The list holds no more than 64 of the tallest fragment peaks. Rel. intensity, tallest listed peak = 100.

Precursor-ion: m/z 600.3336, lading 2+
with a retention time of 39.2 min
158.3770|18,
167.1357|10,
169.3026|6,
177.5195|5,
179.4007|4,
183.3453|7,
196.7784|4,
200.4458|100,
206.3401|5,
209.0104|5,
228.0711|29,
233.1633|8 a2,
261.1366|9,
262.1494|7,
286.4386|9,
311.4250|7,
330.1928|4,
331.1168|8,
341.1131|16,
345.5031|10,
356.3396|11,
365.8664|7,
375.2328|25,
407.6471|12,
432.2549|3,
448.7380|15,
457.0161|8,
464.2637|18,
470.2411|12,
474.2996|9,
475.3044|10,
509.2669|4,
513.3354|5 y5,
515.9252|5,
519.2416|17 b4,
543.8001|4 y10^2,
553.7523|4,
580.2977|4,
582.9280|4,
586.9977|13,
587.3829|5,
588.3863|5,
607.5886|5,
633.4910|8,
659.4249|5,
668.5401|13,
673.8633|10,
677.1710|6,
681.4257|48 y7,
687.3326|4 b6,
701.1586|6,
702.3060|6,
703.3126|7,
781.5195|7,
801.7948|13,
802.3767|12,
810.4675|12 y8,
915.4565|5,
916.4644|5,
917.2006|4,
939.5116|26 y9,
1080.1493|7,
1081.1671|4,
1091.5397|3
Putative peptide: IFQ(deam)EPAPGIVK (98%)
Modifications: deamidation on Q3
Formula: C57H90N12O16
Monoisotopic mass: 1198.6598 Da
Mass error: -5.9 ppm
Matched intensity: 18%
Bond coverage: 5 of 10
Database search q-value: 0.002
Source protein: Chymotrypsin inhibitor CI-8A (Q967V9)
Protein's organism: Bombyx mori
Measured neutral mass: 1198.653 Da
Residues the ladder does not order: P5-A6, P7-K11

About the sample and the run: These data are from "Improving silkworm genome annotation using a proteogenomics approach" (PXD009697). The specimen is from Bombyx mori. Enzyme used for proteolysis: trypsin. The instrument in this experiment was LTQ Orbitrap.